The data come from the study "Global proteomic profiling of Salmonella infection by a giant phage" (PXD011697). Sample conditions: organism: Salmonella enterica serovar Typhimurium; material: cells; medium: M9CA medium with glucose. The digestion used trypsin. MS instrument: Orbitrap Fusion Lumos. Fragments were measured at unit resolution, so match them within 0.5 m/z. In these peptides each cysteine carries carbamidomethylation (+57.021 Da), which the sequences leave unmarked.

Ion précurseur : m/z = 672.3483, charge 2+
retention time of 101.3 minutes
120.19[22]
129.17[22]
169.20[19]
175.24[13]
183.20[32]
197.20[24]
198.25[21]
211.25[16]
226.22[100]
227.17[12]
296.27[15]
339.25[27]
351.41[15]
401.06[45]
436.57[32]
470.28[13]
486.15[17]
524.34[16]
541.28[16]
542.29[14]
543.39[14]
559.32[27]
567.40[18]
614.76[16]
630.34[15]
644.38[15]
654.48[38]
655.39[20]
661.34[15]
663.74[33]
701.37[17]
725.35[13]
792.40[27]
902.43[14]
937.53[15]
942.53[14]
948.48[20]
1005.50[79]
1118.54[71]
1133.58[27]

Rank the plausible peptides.
PQIGGVMQMLGGR [99%]

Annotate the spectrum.
175.24	y(1)
226.22	b(2)
339.25	b(3)
524.34	a(6)
644.38	y(6)-NH3
661.34	y(6)
663.74	precursor-H2O++
792.40	y(7)
942.53	b(9)
948.48	y(9)
1005.50	y(10)
1118.54	y(11)